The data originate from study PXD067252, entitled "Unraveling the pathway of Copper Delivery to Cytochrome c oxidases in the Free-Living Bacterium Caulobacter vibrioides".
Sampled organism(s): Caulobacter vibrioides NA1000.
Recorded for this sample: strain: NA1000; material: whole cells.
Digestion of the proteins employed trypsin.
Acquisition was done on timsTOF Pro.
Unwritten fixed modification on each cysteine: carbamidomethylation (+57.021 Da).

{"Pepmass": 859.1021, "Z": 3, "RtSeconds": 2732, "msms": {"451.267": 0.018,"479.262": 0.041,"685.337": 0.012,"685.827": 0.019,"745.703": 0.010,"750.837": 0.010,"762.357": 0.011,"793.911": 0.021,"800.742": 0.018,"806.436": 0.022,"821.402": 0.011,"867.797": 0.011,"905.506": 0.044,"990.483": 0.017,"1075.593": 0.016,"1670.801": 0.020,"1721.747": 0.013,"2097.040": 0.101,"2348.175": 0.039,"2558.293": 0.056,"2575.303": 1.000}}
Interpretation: IDLHPEAVDNHQMGLVFEELIR, probability 0.90
Modifications: none
Molecular formula: C114H179N31O35S
Calculated monoisotopic mass: 2574.2901 Da
Precursor error: -2.2 ppm
Intensity explained: 86%
Bond coverage: 7 of 21
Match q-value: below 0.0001
Organism: Caulobacter vibrioides
Measured neutral mass: 2574.284 Da
Peak annotations: {"precursor": 2575.303, "y18": 2097.040, "y7": 905.506, "b4": 479.262, "y6": 806.436, "b15": 1670.801, "a4": 451.267, "b9": 990.483, "b12²⁺": 685.337, "y21³⁺": 821.402, "b13²⁺": 750.837}